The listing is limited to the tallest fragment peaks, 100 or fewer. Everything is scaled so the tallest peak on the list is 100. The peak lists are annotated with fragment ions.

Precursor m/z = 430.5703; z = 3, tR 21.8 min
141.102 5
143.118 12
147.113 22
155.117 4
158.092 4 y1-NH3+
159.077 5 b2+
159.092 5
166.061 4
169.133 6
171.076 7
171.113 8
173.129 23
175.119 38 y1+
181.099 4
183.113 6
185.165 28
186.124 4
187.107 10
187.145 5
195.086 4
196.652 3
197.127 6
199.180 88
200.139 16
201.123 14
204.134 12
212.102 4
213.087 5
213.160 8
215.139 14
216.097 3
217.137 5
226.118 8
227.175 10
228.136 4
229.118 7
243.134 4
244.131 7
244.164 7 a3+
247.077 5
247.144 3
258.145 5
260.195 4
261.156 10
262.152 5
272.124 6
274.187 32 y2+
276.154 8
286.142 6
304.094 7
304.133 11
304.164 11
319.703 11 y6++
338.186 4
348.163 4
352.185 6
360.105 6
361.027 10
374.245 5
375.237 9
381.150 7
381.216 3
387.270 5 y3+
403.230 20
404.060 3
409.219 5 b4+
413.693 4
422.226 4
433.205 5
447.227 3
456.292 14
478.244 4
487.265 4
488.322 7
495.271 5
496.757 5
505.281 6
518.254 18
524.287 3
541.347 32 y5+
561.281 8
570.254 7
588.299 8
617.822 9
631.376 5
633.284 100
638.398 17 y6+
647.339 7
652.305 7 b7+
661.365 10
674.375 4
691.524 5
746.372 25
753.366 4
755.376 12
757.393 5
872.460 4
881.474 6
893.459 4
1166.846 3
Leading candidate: ASLHGGEPAT(-18.01)IVR
Probability correct: 0.70
Could also be: something else (confidence 0.30)

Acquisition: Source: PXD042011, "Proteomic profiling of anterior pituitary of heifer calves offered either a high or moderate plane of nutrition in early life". organism=Bos taurus. Recorded for this sample: material: anterior pituitary; time: 21 weeks of age. Proteolysis was carried out with trypsin. Acquisition: HCD on Q Exactive HF.